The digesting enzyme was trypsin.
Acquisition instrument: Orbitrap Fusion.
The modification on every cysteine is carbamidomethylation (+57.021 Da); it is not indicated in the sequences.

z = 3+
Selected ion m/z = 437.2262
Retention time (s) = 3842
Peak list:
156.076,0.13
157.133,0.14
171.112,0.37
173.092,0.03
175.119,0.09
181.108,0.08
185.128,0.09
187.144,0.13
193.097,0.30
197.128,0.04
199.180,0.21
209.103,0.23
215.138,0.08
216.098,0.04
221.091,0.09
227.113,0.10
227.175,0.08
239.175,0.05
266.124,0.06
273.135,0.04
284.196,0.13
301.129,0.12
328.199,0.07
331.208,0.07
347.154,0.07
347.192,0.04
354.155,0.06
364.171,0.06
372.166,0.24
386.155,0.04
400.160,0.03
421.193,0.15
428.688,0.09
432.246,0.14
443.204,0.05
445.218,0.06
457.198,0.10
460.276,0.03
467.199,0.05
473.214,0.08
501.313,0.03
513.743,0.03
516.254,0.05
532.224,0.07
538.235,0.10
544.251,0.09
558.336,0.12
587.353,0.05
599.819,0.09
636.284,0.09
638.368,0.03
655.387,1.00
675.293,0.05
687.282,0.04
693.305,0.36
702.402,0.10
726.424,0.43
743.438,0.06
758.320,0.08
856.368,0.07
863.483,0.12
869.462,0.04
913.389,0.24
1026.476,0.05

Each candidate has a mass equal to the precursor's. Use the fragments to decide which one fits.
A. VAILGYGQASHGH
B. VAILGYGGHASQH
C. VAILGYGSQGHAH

The answer is VAILGYGSQGHAH, option C. The b and y ions that match come to 12 for A, 12 for B and 15 for C.

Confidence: very strong, 99%
Peaks accounted for:
y1 156.076
b2 171.112
y2-H2O 209.103
y2 227.113
GHA internal 266.124
b3 284.196
y7²⁺ 347.154
y3 364.171
y4 421.193
y8²⁺ 428.688
y9²⁺ 457.198
y10²⁺ 513.743
y5-NH3 532.224
y6 636.284
y7-H2O 675.293
y7 693.305
y8 856.368
y9 913.389
y10 1026.476